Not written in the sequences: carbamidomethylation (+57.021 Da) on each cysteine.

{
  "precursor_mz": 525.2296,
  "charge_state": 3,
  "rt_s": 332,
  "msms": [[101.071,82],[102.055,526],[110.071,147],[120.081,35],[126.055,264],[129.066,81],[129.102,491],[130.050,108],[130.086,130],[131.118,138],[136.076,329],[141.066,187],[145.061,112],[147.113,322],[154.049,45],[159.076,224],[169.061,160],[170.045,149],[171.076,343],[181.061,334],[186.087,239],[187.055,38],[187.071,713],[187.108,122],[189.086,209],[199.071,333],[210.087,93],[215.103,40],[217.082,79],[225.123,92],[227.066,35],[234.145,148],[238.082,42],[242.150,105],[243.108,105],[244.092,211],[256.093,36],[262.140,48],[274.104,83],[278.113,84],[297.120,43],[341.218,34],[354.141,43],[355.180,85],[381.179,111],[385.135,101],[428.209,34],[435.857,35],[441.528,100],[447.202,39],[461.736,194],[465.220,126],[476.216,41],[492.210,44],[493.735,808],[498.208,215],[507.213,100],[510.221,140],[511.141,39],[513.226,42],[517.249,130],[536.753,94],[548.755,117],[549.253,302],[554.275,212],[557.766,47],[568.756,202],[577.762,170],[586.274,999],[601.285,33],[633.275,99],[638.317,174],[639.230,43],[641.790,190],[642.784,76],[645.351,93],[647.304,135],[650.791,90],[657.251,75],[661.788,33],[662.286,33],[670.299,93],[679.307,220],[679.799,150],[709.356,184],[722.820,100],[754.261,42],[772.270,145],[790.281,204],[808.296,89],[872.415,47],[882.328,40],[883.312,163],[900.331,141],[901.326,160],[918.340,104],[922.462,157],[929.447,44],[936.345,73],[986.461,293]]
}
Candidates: {"ESGEGQGGYAKEM[+15.9949]SK": "confident"}
Calculated mass: 1572.6726 Da; Error: -3.6 ppm; Bond coverage: 14 of 14; Protein match: NAD(P) transhydrogenase, mitochondrial (NNT, Q13423); Protein's organism: Homo sapiens
Interpreted peaks: 586.274 y11++, 493.735 y9++, 187.071 int(GE), 102.055 a1, 129.102 y1-H2O, 199.071 b2-H2O, 136.076 imm. Y, 147.113 y1, 549.253 y10-NH3++, 986.461 y9, 186.087 int(GQ), 159.076 int(GE-CO), 679.307 y13++, 554.275 y11-CH4SO++, 244.092 int(GEG), 189.086 a2, 461.736 y9-CH4SO++, 641.790 y12-H2O++, 709.356 y6, 638.317 y5, 577.762 y11-NH3++, 169.061 int(GE-H2O), 922.462 y9-CH4SO, 234.145 y2, 510.221 y4, 647.304 y13-CH4SO++, 130.086 y1-NH3, 465.220 y8++, 548.755 y10-H2O++, 145.061 int(SG), 381.179 y3, 243.108 int(GQG), 385.135 b4-H2O, 722.820 y14++, 670.299 y13-H2O++, 650.791 y12++, 355.180 y6++, 278.113 int(GGY), 274.104 b3, 101.071 imm. Q, 217.082 b2, 872.415 y7, 557.766 y10++, 492.210 y4-H2O, 929.447 y8, 476.216 int(AKEM[+15.9949]), 256.093 b3-H2O

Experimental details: The sample originates from Homo sapiens. Experimental condition: method: Q Exactive, LC-MS/MS. Digestion enzyme: trypsin. Fragmentation type: HCD.